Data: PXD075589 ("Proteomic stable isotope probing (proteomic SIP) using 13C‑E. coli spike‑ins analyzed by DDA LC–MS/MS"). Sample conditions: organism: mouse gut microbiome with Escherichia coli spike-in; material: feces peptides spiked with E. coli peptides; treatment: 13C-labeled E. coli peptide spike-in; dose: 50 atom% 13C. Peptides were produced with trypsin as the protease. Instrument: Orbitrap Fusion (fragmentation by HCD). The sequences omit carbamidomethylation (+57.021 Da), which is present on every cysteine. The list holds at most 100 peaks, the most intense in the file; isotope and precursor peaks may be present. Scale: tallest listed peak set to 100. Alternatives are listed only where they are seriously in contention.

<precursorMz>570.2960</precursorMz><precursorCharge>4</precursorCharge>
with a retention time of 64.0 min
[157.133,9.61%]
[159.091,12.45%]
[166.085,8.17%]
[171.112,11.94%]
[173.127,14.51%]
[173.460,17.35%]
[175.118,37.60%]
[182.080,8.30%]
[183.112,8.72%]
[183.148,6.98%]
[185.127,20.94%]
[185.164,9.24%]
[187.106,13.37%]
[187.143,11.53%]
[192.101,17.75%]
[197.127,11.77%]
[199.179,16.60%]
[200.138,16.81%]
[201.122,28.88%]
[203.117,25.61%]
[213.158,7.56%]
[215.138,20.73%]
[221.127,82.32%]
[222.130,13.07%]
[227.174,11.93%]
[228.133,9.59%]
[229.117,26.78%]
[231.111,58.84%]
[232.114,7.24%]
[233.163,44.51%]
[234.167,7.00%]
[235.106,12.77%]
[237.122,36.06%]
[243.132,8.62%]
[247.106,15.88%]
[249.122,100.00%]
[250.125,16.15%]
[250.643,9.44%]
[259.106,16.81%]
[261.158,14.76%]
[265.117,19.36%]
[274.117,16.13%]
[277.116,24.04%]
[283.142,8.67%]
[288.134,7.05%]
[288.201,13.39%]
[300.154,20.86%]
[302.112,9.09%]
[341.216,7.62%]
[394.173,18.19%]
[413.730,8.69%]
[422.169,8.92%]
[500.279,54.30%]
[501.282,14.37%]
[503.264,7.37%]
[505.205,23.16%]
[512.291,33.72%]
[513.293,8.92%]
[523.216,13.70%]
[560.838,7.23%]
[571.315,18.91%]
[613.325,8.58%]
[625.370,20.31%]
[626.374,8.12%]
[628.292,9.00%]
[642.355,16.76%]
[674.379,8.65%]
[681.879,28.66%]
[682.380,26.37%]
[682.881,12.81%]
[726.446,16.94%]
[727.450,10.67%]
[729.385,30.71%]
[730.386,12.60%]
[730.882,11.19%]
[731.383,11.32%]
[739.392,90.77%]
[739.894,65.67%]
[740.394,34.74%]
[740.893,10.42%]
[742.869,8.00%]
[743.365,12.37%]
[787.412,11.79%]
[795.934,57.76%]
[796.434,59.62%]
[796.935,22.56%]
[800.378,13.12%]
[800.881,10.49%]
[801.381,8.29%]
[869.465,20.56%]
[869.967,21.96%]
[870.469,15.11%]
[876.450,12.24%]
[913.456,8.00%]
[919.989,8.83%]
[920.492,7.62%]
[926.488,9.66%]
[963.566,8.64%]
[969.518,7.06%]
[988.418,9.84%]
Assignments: y1 +R (175.118), y2 +I (288.201), y4 +SH (512.291), y5 +L (625.370), y8 +PQI (963.566), y11++ +NER (681.879), y12++ +D (739.392), y13++ +L (795.934), y14++ +F (869.465), y15++ +T (919.989), b2 +EF (277.116), b2-H2O (259.106), b3-H2O (422.169), b4-H2O (523.216), a2 (249.122), a2 13C (250.125), y4 13C (513.293), y5 13C (626.374), y11++ 13C (682.380), y11++ 13C2 (682.881), y12++ 13C (739.894), y12++ 13C2 (740.394), y12++ 13C3 (740.893), y13++ 13C (796.434), y13++ 13C2 (796.935), y14++ 13C (869.967), y14++ 13C2 (870.469), y15++ 13C (920.492)
Hits: {"EFYTFLDNERPQILSHIR": "99%"}
Mods: none; Formula: C104H156N28O30; Mass error: +0.3 ppm; Intensity explained: 41%; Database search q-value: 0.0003; Observed mass: 2277.155 Da